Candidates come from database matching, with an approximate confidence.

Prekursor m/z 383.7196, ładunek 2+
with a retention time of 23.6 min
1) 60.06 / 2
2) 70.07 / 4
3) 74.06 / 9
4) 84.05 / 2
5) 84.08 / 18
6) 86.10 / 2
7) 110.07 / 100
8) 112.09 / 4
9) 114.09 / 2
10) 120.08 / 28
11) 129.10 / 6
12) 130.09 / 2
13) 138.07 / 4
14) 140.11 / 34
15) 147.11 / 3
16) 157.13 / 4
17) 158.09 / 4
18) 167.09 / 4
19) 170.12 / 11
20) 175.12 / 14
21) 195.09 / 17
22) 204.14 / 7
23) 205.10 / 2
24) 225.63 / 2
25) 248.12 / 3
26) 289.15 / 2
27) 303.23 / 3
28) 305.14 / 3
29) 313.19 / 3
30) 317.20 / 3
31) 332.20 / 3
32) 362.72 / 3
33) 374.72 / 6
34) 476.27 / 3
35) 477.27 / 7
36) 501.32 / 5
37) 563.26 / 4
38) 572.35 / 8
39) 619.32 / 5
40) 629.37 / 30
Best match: HGAK[Propionyl]AAR
Match confidence: 0.90
Modified residues: propionylation on K4 | Molecular formula: C32H55N13O9 | Calculated monoisotopic mass: 765.4246 Da | Error: +0.1 ppm | Share of listed intensity explained: 54% | Backbone bonds with an ion: 5 of 6 | Residues the ladder does not order: none
Marked peaks:
m/z 110.07: imm. H
m/z 112.09: imm. R-NH3
m/z 158.09: y1-NH3
m/z 167.09: a2
m/z 175.12: y1
m/z 195.09: b2
m/z 225.63: b4++
m/z 248.12: b3-H2O
m/z 313.19: internal GAK[Propionyl]
m/z 317.20: y3
m/z 374.72: precursor-H2O++
m/z 501.32: y4
m/z 572.35: y5
m/z 629.37: y6

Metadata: The biological source of the sample is Homo sapiens. The sample: strain: U2OS; material: cells (histone gel bands from total extract). The sample was digested using trypsin. The instrument in this experiment was Q Exactive HF; ions were fragmented by HCD.